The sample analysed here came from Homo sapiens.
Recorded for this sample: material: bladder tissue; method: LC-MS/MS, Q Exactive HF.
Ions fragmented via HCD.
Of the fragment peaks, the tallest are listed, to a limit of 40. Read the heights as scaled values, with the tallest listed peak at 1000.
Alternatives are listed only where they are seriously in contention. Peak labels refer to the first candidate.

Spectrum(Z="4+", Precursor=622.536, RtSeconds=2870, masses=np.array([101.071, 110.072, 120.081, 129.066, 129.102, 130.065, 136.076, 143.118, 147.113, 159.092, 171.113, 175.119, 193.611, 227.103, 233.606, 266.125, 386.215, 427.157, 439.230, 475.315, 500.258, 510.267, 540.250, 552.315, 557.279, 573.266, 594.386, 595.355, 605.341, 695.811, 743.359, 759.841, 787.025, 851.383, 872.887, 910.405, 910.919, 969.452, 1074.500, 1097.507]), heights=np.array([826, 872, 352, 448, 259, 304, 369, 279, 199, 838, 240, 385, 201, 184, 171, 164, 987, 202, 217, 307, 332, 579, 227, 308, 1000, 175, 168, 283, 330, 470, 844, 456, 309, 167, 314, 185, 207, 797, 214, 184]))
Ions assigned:
m/z 175.119: y1+ +R
m/z 386.215: y3+ +PN
m/z 193.611: y3++
m/z 500.258: y4+ +N
m/z 557.279: y5+ +G
m/z 743.359: y6+ +W
m/z 969.452: y8+ +PE
m/z 1097.507: y9+ +Q
m/z 787.025: y20+++
m/z 129.066: b2+ +GA
m/z 695.811: b13++
m/z 759.841: b14++ +Q
m/z 872.887: b16++ +PE
m/z 540.250: y5-NH3+
m/z 851.383: y14-NH3++
m/z 101.071: a2+
m/z 227.103: int. PE
m/z 266.125: int. HQ
m/z 427.157: int. SSDH
m/z 110.072: imm(H)
m/z 120.081: imm(F)
m/z 159.092: imm(W)
Peptide candidates: {"GASSDHITEAFHHQPEWGNPNR": "90%"}
Calculated monoisotopic mass: 2486.1112 Da; Share of listed intensity explained: 69%; Organism: Homo sapiens; Stretches of unproven order: G1-A2, S3-H13, P15-E16, P20-N21